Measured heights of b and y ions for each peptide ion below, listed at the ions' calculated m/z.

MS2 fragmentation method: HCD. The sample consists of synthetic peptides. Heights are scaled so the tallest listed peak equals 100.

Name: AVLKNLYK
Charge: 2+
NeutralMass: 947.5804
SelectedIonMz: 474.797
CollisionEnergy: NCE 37
peak_list:
- [147.11, 97, "y1"]
- [171.11, 100, "b2"]
- [284.20, 11, "b3"]
- [310.18, 84, "y2"]
- [333.20, 11, "y5^2"]
- [389.74, 26, "y6^2"]
- [412.29, 9, "b4"]
- [423.26, 36, "y3"]
- [439.28, 12, "y7^2"]
- [526.33, 32, "b5"]
- [537.30, 87, "y4"]
- [639.42, 29, "b6"]
- [665.40, 89, "y5"]
- [778.48, 87, "y6"]
- [802.48, 4, "b7"]
- [877.55, 4, "y7"]

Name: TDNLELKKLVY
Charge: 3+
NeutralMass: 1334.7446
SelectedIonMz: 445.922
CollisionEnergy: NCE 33
peak_list:
- [182.08, 100, "y1"]
- [217.08, 32, "b2"]
- [281.15, 25, "y2"]
- [331.12, 13, "b3"]
- [382.26, 12, "y6^2"]
- [444.21, 5, "b4"]
- [446.78, 5, "y7^2"]
- [503.32, 20, "y8^2"]
- [522.33, 21, "y4"]
- [528.31, 2, "b9^2"]
- [560.34, 24, "y9^2"]
- [573.25, 3, "b5"]
- [617.86, 42, "y10^2"]
- [650.42, 24, "y5"]
- [686.34, 2, "b6"]
- [763.51, 22, "y6"]
- [892.55, 19, "y7"]
- [1005.63, 3, "y8"]

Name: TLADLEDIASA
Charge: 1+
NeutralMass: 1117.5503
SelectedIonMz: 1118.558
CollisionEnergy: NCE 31
peak_list:
- [215.14, 57, "b2"]
- [286.18, 25, "b3"]
- [401.20, 88, "b4"]
- [514.29, 47, "b5"]
- [643.33, 20, "b6"]
- [758.36, 100, "b7"]
- [871.44, 16, "b8"]

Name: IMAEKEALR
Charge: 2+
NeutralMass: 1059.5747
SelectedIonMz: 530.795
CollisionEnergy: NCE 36
peak_list:
- [175.12, 22, "y1"]
- [245.13, 21, "b2"]
- [288.20, 3, "y2"]
- [308.69, 6, "y5^2"]
- [316.17, 6, "b3"]
- [359.24, 16, "y3"]
- [373.21, 3, "y6^2"]
- [408.73, 24, "y7^2"]
- [474.25, 35, "y8^2"]
- [488.28, 27, "y4"]
- [616.38, 41, "y5"]
- [745.42, 31, "y6"]
- [816.46, 100, "y7"]
- [947.50, 29, "y8"]

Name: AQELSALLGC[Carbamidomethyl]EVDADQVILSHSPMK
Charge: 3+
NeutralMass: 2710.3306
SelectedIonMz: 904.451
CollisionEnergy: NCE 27
peak_list:
- [147.11, 3, "y1"]
- [200.10, 64, "b2"]
- [329.15, 58, "b3"]
- [375.21, 12, "y3"]
- [442.23, 14, "b4"]
- [462.24, 12, "y4"]
- [529.26, 8, "b5"]
- [599.30, 6, "y5"]
- [600.30, 14, "b6"]
- [663.35, 3, "y12^2"]
- [686.33, 18, "y6"]
- [713.38, 18, "b7"]
- [770.40, 6, "y14^2"]
- [799.41, 20, "y7"]
- [826.47, 9, "b8"]
- [834.92, 5, "y15^2"]
- [912.50, 15, "y8"]
- [914.93, 14, "y16^2"]
- [943.44, 100, "y17^2"]
- [999.98, 53, "y18^2"]
- [1011.57, 5, "y9"]
- [1043.52, 3, "b10"]
- [1056.53, 30, "y19^2"]
- [1092.05, 20, "y20^2"]
- [1135.56, 47, "y21^2"]
- [1139.62, 8, "y10"]
- [1192.10, 20, "y22^2"]
- [1254.65, 6, "y11"]
- [1256.62, 20, "y23^2"]
- [1325.69, 8, "y12"]
- [1440.72, 12, "y13"]
- [1539.78, 5, "y14"]
- [1668.83, 5, "y15"]
- [1828.86, 3, "y16"]
- [1885.88, 5, "y17"]

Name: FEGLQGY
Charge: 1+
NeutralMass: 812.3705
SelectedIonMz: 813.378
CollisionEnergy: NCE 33
peak_list:
- [182.08, 25, "y1"]
- [239.10, 4, "y2"]
- [277.12, 47, "b2"]
- [334.14, 100, "b3"]
- [367.16, 18, "y3"]
- [447.22, 14, "b4"]
- [480.25, 1, "y4"]
- [537.27, 2, "y5"]
- [575.28, 5, "b5"]
- [632.30, 3, "b6"]

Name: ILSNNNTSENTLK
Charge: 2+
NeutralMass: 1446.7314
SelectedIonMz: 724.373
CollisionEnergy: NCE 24
peak_list:
- [147.11, 14, "y1"]
- [227.18, 68, "b2"]
- [260.20, 9, "y2"]
- [314.21, 15, "b3"]
- [361.24, 9, "y3"]
- [428.25, 5, "b4"]
- [475.29, 13, "y4"]
- [510.75, 4, "y9^2"]
- [542.29, 7, "b5"]
- [567.77, 7, "y10^2"]
- [604.33, 10, "y5"]
- [611.29, 76, "y11^2"]
- [656.34, 5, "b6"]
- [667.83, 39, "y12^2"]
- [691.36, 32, "y6"]
- [757.38, 3, "b7"]
- [792.41, 28, "y7"]
- [906.45, 24, "y8"]
- [973.46, 1, "b9"]
- [1020.50, 22, "y9"]
- [1087.50, 1, "b10"]
- [1134.54, 21, "y10"]
- [1188.55, 2, "b11"]
- [1221.57, 100, "y11"]
- [1301.63, 2, "b12"]
- [1334.65, 4, "y12"]

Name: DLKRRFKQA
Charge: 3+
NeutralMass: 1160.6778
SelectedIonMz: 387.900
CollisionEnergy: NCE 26
peak_list:
- [335.21, 12, "b5^2"]
- [467.29, 33, "y7^2"]
- [472.79, 100, "b7^2"]
- [523.83, 8, "y8^2"]
- [536.82, 67, "b8^2"]

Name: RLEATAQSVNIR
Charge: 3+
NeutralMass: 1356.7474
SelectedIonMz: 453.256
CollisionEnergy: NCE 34
peak_list:
- [175.12, 22, "y1"]
- [251.16, 1, "y4^2"]
- [270.19, 6, "b2"]
- [286.16, 3, "b5^2"]
- [288.20, 9, "y2"]
- [321.68, 1, "b6^2"]
- [385.71, 1, "b7^2"]
- [399.24, 30, "b3"]
- [402.25, 42, "y3"]
- [429.23, 1, "b8^2"]
- [470.27, 36, "b4"]
- [501.31, 32, "y4"]
- [571.32, 60, "b5"]
- [588.35, 100, "y5"]
- [642.36, 39, "b6"]
- [716.40, 29, "y6"]
- [770.42, 14, "b7"]
- [787.44, 7, "y7"]
- [857.45, 3, "b8"]

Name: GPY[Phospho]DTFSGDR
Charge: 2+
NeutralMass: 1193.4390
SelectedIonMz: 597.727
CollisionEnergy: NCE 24
peak_list:
- [155.08, 18, "b2"]
- [175.12, 30, "y1"]
- [290.15, 3, "y2"]
- [347.17, 33, "y3"]
- [398.11, 40, "b3"]
- [434.20, 62, "y4"]
- [513.14, 46, "b4"]
- [569.22, 100, "y9^2"]
- [581.27, 67, "y5"]
- [614.19, 26, "b5"]
- [682.32, 46, "y6"]
- [761.25, 16, "b6"]
- [797.34, 46, "y7"]
- [848.29, 4, "b7"]
- [1020.33, 12, "b9"]
- [1040.37, 46, "y8"]

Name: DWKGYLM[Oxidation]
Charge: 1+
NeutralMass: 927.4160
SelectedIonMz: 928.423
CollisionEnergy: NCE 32
peak_list:
- [166.05, 46, "y1"]
- [279.14, 52, "y2"]
- [302.11, 31, "b2"]
- [430.21, 14, "b3"]
- [487.23, 83, "b4"]
- [499.22, 15, "y4"]
- [627.32, 70, "y5"]
- [650.29, 100, "b5"]
- [763.38, 61, "b6"]
- [813.40, 22, "y6"]

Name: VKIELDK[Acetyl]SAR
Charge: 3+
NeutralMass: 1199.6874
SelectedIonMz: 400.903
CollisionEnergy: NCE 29
peak_list:
- [167.10, 1, "y3^2"]
- [175.12, 26, "y1"]
- [228.17, 15, "b2"]
- [246.16, 29, "y2"]
- [252.15, 12, "y4^2"]
- [309.66, 6, "y5^2"]
- [333.19, 100, "y3"]
- [341.25, 7, "b3"]
- [366.21, 5, "y6^2"]
- [470.30, 12, "b4"]
- [503.29, 50, "y4"]
- [551.32, 15, "y9^2"]
- [583.38, 7, "b5"]
- [618.32, 37, "y5"]
- [698.41, 7, "b6"]
- [731.40, 19, "y6"]
- [860.45, 19, "y7"]
- [955.55, 1, "b8"]
- [973.53, 6, "y8"]